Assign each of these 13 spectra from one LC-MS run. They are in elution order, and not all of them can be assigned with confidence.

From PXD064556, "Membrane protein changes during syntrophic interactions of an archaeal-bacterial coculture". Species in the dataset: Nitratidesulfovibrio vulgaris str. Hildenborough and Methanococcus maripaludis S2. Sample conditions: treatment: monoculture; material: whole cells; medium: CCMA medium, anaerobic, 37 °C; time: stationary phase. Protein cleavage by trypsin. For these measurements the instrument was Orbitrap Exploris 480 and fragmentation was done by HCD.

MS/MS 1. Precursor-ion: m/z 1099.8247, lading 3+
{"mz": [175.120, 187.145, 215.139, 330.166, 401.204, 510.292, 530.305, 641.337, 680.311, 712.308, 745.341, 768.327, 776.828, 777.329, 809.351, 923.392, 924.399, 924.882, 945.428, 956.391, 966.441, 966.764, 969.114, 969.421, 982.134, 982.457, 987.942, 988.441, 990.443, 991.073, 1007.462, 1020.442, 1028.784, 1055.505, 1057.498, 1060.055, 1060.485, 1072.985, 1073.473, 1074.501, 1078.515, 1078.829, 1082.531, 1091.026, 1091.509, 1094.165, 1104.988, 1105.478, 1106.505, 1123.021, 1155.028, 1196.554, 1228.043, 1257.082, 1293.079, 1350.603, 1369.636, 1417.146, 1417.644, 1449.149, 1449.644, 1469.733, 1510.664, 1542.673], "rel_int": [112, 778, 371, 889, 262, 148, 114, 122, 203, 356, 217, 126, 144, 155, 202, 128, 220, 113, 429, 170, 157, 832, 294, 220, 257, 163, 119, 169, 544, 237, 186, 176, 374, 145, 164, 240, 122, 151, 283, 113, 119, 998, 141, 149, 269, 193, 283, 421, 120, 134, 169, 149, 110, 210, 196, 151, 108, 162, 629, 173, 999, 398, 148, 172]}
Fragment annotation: y1 = 175.120; a2 = 187.145; b2 = 215.139; b3 = 330.166; b4 = 401.204; y11-CH4SO^2 = 680.311; y11^2 = 712.308; y12^2 = 776.828; y12^2 M+1 = 777.329; y6 = 809.351; y7 = 923.392; b9 = 990.443; y19-CH4SO^2 = 1072.985; precursor-NH3^3 = 1094.165; y19^2 = 1104.988; y21^2 = 1228.043; y25-CH4SO^2 = 1417.146; y25^2 = 1449.149
Interpretation: TLDAPTDEFVGLKGGEDEPHEHNPM(ox)M(ox)GWR
Match probability: 0.90
Other possibilities: none found
Chemical formula: C141H209N39O49S2
Monoisotopic mass: 3296.4503 Da
Species: Methanococcus maripaludis
Precursor neutral mass: 3296.452 Da

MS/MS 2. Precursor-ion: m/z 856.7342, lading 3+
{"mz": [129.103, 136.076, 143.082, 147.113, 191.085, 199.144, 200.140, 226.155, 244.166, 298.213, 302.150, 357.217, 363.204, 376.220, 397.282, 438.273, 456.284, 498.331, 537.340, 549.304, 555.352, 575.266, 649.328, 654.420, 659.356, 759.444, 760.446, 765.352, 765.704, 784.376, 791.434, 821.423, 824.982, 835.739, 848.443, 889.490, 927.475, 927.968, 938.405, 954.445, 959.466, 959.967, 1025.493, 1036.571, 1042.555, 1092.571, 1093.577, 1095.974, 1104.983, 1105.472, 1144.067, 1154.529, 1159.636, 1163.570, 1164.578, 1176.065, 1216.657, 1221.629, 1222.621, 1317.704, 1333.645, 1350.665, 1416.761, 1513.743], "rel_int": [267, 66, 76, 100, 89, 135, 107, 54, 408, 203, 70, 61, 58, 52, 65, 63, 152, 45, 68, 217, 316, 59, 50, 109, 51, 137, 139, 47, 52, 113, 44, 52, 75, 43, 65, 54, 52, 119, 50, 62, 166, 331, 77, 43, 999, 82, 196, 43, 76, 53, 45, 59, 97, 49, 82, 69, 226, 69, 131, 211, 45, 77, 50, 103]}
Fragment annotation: y1-H2O = 129.103; immonium Y = 136.076; y1 = 147.113; a2 = 191.085; y2-H2O = 226.155; y2 = 244.166; y8 = 954.445; y16^2 = 959.466; y16^2 M+1 = 959.967; b19-NH3^2 = 1104.983
Interpretation: SMGPFMPHRLPESM(ox)MEYTSVPK
Match probability: 0.45
Other possibilities: SMGPFMPHRLPESMM(ox)EYTSVPK (prob. 0.10); other (prob. 0.45)
Positional isomers that this scan does not fully resolve.
Precursor neutral mass: 2567.181 Da
Further peaks fit a co-eluting peptide: AKYQEGFEPLPTGFK, charge 2, m/z 856.44; its peaks: b2 = 200.140; b3 = 363.204; y5 = 549.304; y7 = 759.444; y10 = 1092.571; b10 = 1163.570

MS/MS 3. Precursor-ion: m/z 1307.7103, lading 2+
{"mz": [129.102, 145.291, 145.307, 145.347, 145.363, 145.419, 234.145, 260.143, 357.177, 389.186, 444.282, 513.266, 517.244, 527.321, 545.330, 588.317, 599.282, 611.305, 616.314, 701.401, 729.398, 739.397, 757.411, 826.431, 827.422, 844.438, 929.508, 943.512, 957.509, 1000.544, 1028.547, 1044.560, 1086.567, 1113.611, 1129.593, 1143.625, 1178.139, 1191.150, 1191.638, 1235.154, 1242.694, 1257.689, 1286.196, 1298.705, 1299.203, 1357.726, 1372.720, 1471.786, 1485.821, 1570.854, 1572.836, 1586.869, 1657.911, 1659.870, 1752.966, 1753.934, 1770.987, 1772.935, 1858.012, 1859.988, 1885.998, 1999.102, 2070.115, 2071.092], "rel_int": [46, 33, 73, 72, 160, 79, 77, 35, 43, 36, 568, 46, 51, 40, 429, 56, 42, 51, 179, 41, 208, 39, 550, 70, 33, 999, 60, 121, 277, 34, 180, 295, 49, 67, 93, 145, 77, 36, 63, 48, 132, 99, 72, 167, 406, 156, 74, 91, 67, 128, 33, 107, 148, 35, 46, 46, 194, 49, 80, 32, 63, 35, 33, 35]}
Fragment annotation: y1-H2O = 129.102; y2 = 234.145; b2 = 260.143; internal EQV = 357.177; b3 = 389.186; y4 = 444.282; b4 = 517.244; y5-H2O = 527.321; y5 = 545.330; a5 = 588.317; b5-NH3 = 599.282; internal PDTPIS = 611.305; b5 = 616.314; a6 = 701.401; b6 = 729.398; y7-H2O = 739.397; y7 = 757.411; y8-H2O = 826.431; y8-NH3 = 827.422; b17^2 = 929.508; y9 = 943.512; b8 = 957.509; b9 = 1028.547; y10 = 1044.560; y21^2 = 1113.611; b10 = 1129.593; y11 = 1143.625; y22^2 = 1178.139; y12 = 1242.694; b11 = 1257.689; precursor-H2O^2 = 1298.705; precursor-NH3^2 = 1299.203; y13 = 1357.726; b12 = 1372.720; b13 = 1471.786; y14 = 1485.821; b14 = 1570.854; y15 = 1586.869; y16 = 1657.911; b16-H2O = 1752.966; b16-NH3 = 1753.934; b16 = 1770.987; b17 = 1858.012; y19 = 1999.102
Interpretation: MKEQVIDIATKDVVTVSPDTPISK
Match probability: 0.85
Other possibilities: MKEQVIIDATKDVVTVSPDTPISK (prob. 0.15)
The peaks leave doubt about the order of one residue pair.
Chemical formula: C114H196N28O39S
Monoisotopic mass: 2613.3935 Da
Species: Methanococcus maripaludis
Precursor neutral mass: 2613.406 Da

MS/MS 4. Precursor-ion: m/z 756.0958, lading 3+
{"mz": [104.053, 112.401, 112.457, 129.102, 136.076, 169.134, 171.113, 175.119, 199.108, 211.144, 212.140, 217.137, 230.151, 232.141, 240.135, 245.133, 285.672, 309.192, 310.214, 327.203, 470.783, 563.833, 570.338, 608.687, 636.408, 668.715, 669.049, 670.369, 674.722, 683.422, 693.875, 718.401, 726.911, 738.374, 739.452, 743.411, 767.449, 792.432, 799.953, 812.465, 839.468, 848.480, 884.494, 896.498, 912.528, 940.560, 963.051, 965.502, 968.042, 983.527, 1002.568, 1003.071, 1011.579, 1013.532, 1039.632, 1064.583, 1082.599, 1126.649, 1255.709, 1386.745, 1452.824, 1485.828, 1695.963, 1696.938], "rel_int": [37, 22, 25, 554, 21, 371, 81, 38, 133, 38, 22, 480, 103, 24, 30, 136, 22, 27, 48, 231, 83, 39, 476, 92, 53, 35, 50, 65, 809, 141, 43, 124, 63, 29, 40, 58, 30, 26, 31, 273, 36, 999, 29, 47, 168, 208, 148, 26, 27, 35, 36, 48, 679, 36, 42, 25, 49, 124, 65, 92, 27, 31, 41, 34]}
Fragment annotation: immonium M = 104.053; internal LG = 171.113; y1 = 175.119; internal PT = 199.108; internal PL = 211.144; internal TK-H2O = 212.140; a2 = 217.137; internal TK = 230.151; y2 = 232.141; b2 = 245.133; y5^2 = 285.672; internal PTK-H2O = 309.192; internal PLV = 310.214; internal PTK = 327.203; y8^2 = 470.783; y10^2 = 563.833; y5 = 570.338; internal PTKPLV = 636.408; y18^3 = 674.722; y6 = 683.422; y12^2 = 693.875; y19^3 = 718.401; y13^2 = 743.411; b14^2 = 792.432; y14^2 = 799.953; y7 = 812.465; y15-H2O^2 = 839.468; y15^2 = 848.480; y16^2 = 912.528; y8 = 940.560; y17^2 = 963.051; y18-H2O^2 = 1002.568; y18-NH3^2 = 1003.071; b9 = 1011.579; y9 = 1039.632; y11 = 1255.709; y12 = 1386.745; y15 = 1695.963; b15 = 1696.938
Interpretation: LMPTKPLVMESVKEIPQLGR
Match probability: 0.99
Other possibilities: none found
Chemical formula: C101H176N26O28S2
Monoisotopic mass: 2265.2589 Da
Species: Methanococcus maripaludis
Precursor neutral mass: 2265.266 Da

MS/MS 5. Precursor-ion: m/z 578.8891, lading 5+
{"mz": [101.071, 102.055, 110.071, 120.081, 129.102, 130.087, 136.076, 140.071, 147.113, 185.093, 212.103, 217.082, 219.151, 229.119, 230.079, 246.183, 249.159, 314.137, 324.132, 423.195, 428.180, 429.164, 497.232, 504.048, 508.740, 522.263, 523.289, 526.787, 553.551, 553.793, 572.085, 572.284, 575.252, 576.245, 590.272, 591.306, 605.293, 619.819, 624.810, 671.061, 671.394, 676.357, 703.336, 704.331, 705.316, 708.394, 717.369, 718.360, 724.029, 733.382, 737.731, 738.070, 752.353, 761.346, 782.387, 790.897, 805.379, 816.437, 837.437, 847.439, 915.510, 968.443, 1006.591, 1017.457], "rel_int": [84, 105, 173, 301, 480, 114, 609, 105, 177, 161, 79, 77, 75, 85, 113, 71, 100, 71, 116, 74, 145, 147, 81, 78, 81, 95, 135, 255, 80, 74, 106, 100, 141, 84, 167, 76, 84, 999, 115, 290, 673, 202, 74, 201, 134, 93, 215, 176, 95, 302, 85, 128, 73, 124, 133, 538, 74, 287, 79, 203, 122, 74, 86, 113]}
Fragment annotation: a1 = 101.071; immonium E = 102.055; immonium H = 110.071; immonium F = 120.081; y1-H2O = 129.102; y1-NH3 = 130.087; immonium Y = 136.076; y1 = 147.113; internal PS = 185.093; b2-H2O = 212.103; internal TD = 217.082; internal LD = 229.119; internal DN = 230.079; y2 = 246.183; b3-NH3 = 314.137; internal GEH = 324.132; b4-H2O = 428.180; b4-NH3 = 429.164; b9-H2O^2 = 508.740; y4 = 523.289; y9^2 = 526.787; b5-H2O = 575.252; b10-H2O^2 = 590.272; y10^2 = 591.306; y11^2 = 619.819; y12^2 = 676.357; b6-H2O = 703.336; b6-NH3 = 704.331; internal PSEYLD = 705.316; y6 = 717.369; y19^3 = 724.029; y13^2 = 733.382; b13-H2O^2 = 761.346; y14-NH3^2 = 782.387; y14^2 = 790.897; y7 = 816.437; y15^2 = 847.439; y8 = 915.510; b9-NH3 = 1017.457
Interpretation: QTTDFKPSEYLDNIGEHVVGHNYVK
Match probability: 0.99
Other possibilities: none found
Chemical formula: C129H192N34O42
Monoisotopic mass: 2889.3933 Da
Species: Methanococcus maripaludis
Precursor neutral mass: 2889.409 Da

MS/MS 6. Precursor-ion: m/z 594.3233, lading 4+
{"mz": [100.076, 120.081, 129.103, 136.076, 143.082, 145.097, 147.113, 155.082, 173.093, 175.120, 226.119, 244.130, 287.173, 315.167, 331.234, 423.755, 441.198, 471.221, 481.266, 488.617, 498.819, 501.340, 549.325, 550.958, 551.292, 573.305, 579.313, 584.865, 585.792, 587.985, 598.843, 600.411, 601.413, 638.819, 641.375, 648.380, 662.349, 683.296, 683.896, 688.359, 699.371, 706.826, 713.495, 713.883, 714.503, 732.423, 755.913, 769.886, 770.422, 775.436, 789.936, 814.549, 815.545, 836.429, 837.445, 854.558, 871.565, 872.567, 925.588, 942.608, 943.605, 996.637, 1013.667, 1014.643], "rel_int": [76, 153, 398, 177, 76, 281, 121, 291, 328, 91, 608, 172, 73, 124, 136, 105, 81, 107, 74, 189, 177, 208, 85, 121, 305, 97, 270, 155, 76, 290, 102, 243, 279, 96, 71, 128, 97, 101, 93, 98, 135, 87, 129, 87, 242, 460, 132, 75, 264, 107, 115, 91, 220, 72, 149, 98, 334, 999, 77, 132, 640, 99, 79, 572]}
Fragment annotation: y1 = 175.120; y4-NH3^2 = 244.130; b4 = 471.221; y14^3 = 488.617; y5-H2O = 573.305; y11^2 = 598.843; y12^2 = 648.380; y6 = 662.349; b6 = 683.296; y13^2 = 683.896; y14^2 = 732.423; y7 = 775.436; y15^2 = 789.936
Interpretation: QVENPDLDPAVVGHKIASSLER
Match probability: 0.90
Other possibilities: none found
Chemical formula: C102H168N30O35
Monoisotopic mass: 2373.2288 Da
Species: Methanococcus maripaludis
Precursor neutral mass: 2373.264 Da
Further peaks fit a co-eluting peptide: ATAAGTIVGIALK, charge 2, m/z 593.37; its peaks: y1 = 147.113; b2 = 173.093; b4 = 315.167; y3 = 331.234; y5 = 501.340; y6 = 600.411; y7 = 713.495; y9 = 871.565

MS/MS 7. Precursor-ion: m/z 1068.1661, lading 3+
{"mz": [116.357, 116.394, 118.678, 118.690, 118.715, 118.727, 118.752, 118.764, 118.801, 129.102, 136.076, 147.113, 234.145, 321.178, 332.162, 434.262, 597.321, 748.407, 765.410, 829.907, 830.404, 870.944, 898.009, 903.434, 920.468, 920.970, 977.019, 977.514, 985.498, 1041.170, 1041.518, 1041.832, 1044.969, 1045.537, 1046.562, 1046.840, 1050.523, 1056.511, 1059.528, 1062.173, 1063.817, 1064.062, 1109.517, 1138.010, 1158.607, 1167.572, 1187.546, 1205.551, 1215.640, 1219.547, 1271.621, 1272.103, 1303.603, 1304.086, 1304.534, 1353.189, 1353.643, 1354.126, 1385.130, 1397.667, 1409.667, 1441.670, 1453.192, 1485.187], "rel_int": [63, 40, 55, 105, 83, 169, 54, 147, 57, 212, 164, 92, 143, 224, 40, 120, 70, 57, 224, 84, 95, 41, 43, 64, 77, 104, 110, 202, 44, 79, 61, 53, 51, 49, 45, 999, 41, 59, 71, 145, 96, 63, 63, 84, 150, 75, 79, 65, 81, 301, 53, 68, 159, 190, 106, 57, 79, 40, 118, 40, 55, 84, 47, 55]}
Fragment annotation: y1-H2O = 129.102; immonium Y = 136.076; y1 = 147.113; y2 = 234.145; y3 = 321.178; internal YPA = 332.162; y4 = 434.262; y5 = 597.321; y7 = 765.410; b14^2 = 829.907; b14^2 M+1 = 830.404; b15^2 = 903.434; y9 = 985.498; b18^2 = 1044.969; precursor-CH4SO^3 = 1046.840; b9-H2O = 1056.511; precursor-H2O^3 = 1062.173; b19^2 = 1109.517; b20^2 = 1138.010; b21^2 = 1219.547; b23^2 = 1303.603; b24^2 = 1385.130; y13 = 1397.667; b25^2 = 1441.670; b26^2 = 1485.187
Interpretation: WAEAMREISGRLEEM(ox)PGEEGYPAYLSSK
Match probability: 0.85
Other possibilities: other (prob. 0.15)
Chemical formula: C139H212N36O47S2
Monoisotopic mass: 3201.4747 Da
Species: Methanococcus maripaludis
Precursor neutral mass: 3201.476 Da

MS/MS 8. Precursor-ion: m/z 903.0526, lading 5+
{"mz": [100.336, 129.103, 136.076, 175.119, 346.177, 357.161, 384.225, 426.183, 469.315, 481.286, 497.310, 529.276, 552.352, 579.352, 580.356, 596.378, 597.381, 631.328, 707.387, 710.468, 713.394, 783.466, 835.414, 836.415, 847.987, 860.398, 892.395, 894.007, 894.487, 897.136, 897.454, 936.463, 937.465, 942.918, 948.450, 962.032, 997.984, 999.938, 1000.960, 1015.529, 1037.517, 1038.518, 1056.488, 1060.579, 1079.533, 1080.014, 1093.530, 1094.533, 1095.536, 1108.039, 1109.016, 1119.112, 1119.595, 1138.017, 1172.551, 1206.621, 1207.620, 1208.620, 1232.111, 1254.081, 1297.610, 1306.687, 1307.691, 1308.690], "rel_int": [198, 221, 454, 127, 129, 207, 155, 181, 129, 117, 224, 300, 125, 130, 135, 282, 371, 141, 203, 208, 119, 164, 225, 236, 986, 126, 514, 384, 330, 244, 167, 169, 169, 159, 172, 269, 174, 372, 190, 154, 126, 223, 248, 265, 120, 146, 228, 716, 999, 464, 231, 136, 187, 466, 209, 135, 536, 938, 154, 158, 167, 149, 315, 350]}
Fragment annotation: immonium Y = 136.076; y1 = 175.119; internal PMQ = 357.161; b20^3 = 713.394; b15^2 = 783.466; b16^2 = 847.987; y15-CH4SO^2 = 860.398; y15^2 = 892.395; y16^2 = 942.918; b18^2 = 962.032; y17^2 = 999.938; b10 = 1015.529; y18^2 = 1056.488; b20-H2O^2 = 1060.579; b21^2 = 1119.112; y19^2 = 1138.017
Interpretation: FGVRDAVAQAKPVLLEPMQSVYINTPQDYM(ox)GDGMKEINNR
Match probability: 0.50
Other possibilities: FGVRDAVAQAKPVLLEPMQSVYINTPQDYMGDGM(ox)KEINNR (prob. 0.40)
Positional isomers that this scan does not fully resolve.
Species: Methanococcus maripaludis
Precursor neutral mass: 4510.227 Da
Further peaks fit a co-eluting peptide: LGVNLVIGTTGFTPEQR, charge 2, m/z 901.50; its peaks: b4 = 384.225; b5 = 497.310; y4 = 529.276; b6 = 596.378; y10 = 1093.530; y11 = 1206.621

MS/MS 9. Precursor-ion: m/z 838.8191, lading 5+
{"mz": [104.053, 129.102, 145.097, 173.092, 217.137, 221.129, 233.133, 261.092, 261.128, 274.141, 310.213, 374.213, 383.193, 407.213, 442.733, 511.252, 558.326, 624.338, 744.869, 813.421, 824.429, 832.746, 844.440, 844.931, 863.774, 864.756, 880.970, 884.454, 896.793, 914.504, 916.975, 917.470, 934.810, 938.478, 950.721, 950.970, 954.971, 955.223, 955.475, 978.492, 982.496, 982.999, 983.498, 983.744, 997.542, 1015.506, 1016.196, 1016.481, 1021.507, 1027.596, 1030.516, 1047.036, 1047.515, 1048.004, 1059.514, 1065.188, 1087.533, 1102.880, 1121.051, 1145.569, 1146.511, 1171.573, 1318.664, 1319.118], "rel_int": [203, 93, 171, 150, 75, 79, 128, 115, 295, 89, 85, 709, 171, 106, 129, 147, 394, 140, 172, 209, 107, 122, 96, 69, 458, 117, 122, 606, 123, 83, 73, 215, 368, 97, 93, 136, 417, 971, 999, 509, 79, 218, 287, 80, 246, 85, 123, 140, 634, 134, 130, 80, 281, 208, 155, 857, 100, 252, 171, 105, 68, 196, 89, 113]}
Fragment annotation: immonium M = 104.053; y1-H2O = 129.102; internal TA-CO = 145.097; internal TA = 173.092; a2 = 233.133; internal ME = 261.092; b2 = 261.128; b3-CH4SO = 310.213; b3 = 374.213; internal PGLD = 383.193; internal PGLDGA = 511.252; y5 = 558.326; b8 = 813.421; y15^2 = 824.429; y23^3 = 863.774; y16^2 = 880.970; b9 = 884.454; y24^3 = 896.793; y25^3 = 934.810; y17^2 = 938.478; y26^3 = 978.492; b10 = 997.542; y27^3 = 1021.507; y28^3 = 1065.188; y29^3 = 1102.880; y31^3 = 1145.569
Interpretation: M(ox)LIPGLDGAIMEMNVGEERELDLTAENAFGKRDPSQVK
Match probability: 0.90
Other possibilities: none found
Chemical formula: C178H293N49O61S3
Monoisotopic mass: 4189.0494 Da
Species: Methanococcus maripaludis
Precursor neutral mass: 4189.059 Da

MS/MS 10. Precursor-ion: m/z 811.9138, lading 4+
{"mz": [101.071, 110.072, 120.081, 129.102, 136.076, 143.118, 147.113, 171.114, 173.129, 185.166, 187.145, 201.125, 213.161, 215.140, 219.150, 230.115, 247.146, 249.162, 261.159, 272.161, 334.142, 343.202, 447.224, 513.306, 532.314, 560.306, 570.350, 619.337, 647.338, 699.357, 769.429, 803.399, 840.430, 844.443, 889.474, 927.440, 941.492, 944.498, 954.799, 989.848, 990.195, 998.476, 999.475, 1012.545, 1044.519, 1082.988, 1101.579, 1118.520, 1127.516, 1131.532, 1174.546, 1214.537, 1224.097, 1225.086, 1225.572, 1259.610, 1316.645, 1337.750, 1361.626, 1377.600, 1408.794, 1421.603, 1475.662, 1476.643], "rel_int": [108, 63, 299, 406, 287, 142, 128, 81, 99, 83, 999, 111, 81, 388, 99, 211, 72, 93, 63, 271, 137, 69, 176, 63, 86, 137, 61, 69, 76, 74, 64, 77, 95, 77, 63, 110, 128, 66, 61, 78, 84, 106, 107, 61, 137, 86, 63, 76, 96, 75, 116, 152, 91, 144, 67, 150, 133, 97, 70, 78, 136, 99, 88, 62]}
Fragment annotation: immonium Q = 101.071; immonium F = 120.081; y1-H2O = 129.102; immonium Y = 136.076; internal LG-CO = 143.118; y1 = 147.113; internal LG = 171.114; internal TV-CO = 173.129; a2 = 187.145; internal TV = 201.125; b2 = 215.140; internal TQ = 230.115; b3 = 272.161; internal ITQ = 343.202; y7 = 927.440; y8 = 998.476; y8 M+1 = 999.475; y9 = 1127.516; y20^2 = 1174.546; y10 = 1214.537; y21^2 = 1224.097; y22^2 = 1259.610; y11 = 1361.626; y12 = 1475.662
Interpretation: TLGITQLAVAINKMDTVNFSEADYNEMKK
Match probability: 0.90
Other possibilities: none found
Chemical formula: C141H230N36O47S2
Monoisotopic mass: 3243.6156 Da
Species: Methanococcus maripaludis
Precursor neutral mass: 3243.626 Da

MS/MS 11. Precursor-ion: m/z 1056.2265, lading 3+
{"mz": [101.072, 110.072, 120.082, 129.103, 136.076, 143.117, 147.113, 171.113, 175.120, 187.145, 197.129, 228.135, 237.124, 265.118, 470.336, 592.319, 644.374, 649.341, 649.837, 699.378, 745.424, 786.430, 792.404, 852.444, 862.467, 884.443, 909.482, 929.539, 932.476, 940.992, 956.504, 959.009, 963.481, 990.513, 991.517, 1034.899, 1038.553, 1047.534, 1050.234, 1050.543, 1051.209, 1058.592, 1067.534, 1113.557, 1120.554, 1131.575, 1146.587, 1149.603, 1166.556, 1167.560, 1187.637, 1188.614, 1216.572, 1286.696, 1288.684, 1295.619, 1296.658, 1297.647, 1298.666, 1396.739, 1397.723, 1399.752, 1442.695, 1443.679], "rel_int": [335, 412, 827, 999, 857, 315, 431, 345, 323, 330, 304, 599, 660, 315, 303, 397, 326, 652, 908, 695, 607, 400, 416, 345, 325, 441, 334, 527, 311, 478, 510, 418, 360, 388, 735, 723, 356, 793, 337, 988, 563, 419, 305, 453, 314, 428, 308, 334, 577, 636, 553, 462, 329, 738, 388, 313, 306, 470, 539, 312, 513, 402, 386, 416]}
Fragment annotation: immonium Q = 101.072; immonium H = 110.072; y1 = 175.120; b2-CH4SO = 197.129; y5 = 644.374; y6 = 745.424; b16^2 = 884.443; y8 = 929.539; b17-NH3^2 = 932.476; b17^2 = 940.992; b18^2 = 990.513; precursor-H2O^3 = 1050.234; precursor-NH3^3 = 1050.543; y9 = 1058.592; b21-NH3^2 = 1146.587; y10 = 1187.637; y11 = 1286.696; y23-NH3^2 = 1288.684; y12 = 1399.752
Interpretation: LM(ox)ANQNNTGKKHETLAIVEEALTIIENR
Match probability: 0.90
Other possibilities: none found
Chemical formula: C134H228N40O46S
Monoisotopic mass: 3165.6452 Da
Species: Methanococcus maripaludis
Precursor neutral mass: 3165.658 Da

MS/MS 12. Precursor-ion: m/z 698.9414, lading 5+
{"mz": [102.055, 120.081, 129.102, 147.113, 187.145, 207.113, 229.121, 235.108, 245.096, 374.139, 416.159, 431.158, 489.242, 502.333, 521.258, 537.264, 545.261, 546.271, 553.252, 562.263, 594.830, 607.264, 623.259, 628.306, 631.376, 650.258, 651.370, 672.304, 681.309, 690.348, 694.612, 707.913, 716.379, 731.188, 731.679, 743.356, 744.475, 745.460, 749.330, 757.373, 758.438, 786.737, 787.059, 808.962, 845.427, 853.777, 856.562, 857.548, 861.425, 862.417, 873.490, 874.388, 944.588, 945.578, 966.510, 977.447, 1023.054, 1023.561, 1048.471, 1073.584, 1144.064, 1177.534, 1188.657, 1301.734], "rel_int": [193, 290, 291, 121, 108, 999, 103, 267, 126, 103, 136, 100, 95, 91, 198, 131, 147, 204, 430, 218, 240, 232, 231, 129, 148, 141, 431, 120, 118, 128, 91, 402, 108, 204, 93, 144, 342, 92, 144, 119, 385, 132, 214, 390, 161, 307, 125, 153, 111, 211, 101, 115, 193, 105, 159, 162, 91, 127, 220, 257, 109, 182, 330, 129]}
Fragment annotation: immonium E = 102.055; immonium F = 120.081; y1-H2O = 129.102; y1 = 147.113; y5 = 489.242; y11^2 = 545.261; y6 = 546.271; b5 = 607.264; y8 = 716.379; y9 = 845.427
Interpretation: MFGRDPKDPFSEIFKVFGM(ox)GVPM(ox)EGLGGPMGK
Match probability: 0.25
Other possibilities: M(ox)FGRDPKDPFSEIFKVFGMGVPM(ox)EGLGGPMGK (prob. 0.20); M(ox)FGRDPKDPFSEIFKVFGM(ox)GVPMEGLGGPMGK (prob. 0.10); other (prob. 0.45)
Positional isomers that this scan does not fully resolve.
Precursor neutral mass: 3489.671 Da
Further peaks fit a co-eluting peptide: SFDYHVIDAETTLLDESILENLKK, charge 4, m/z 699.11; its peaks: b2 = 235.108; y5 = 631.376; b5 = 650.258; b6 = 749.330; y7 = 857.548; b7 = 862.417; b8 = 977.447; y10 = 1188.657; y11 = 1301.734

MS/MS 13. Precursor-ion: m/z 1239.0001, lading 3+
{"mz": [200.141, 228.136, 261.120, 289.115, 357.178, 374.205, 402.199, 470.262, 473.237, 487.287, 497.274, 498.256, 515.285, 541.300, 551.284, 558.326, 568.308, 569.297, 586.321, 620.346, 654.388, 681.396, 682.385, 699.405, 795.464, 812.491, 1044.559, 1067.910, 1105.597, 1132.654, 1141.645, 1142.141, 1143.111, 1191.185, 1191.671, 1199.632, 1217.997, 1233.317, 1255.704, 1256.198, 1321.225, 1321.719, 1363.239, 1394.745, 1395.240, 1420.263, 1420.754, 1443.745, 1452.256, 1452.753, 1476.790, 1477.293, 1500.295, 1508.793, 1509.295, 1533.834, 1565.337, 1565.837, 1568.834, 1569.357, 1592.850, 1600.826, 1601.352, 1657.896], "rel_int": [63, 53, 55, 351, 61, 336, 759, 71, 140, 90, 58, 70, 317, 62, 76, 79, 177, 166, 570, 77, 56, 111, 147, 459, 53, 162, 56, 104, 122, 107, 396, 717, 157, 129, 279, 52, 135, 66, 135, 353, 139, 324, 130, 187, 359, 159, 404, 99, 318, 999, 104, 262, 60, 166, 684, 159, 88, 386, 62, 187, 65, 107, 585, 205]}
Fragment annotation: internal NI-CO = 200.141; internal NI = 228.136; a3 = 261.120; b3 = 289.115; a4 = 374.205; b4 = 402.199; a5 = 487.287; b5-H2O = 497.274; b5-NH3 = 498.256; b5 = 515.285; y9-NH3^2 = 558.326; b6-H2O = 568.308; b6-NH3 = 569.297; b6 = 586.321; y5 = 620.346; b7-H2O = 681.396; b7-NH3 = 682.385; b7 = 699.405; b8-NH3 = 795.464; b8 = 812.491; y9 = 1132.654; y19^2 = 1141.645; y19^2 M+1 = 1142.141; y20^2 = 1191.185; precursor-NH3^3 = 1233.317; y21^2 = 1255.704; y21^2 M+1 = 1256.198; y22^2 = 1321.225; y22^2 M+1 = 1321.719; y23^2 = 1394.745; y23^2 M+1 = 1395.240; y24-NH3^2 = 1443.745; y24^2 = 1452.256; y24^2 M+1 = 1452.753; y25-CH4SO^2 = 1476.790; y25-CH4SO^2 M+1 = 1477.293; y25-NH3^2 = 1500.295; y25^2 = 1508.793; y26^2 = 1565.337
Interpretation: SSNIIALIDM(ox)MEVPAVQLQEIRDKIRDQMTLK
Match probability: 0.75
Other possibilities: SSNIIALIDMM(ox)EVPAVQLQEIRDKIRDQMTLK (prob. 0.15)
Positional isomers that this scan does not fully resolve.
Species: Methanococcus maripaludis
Precursor neutral mass: 3713.978 Da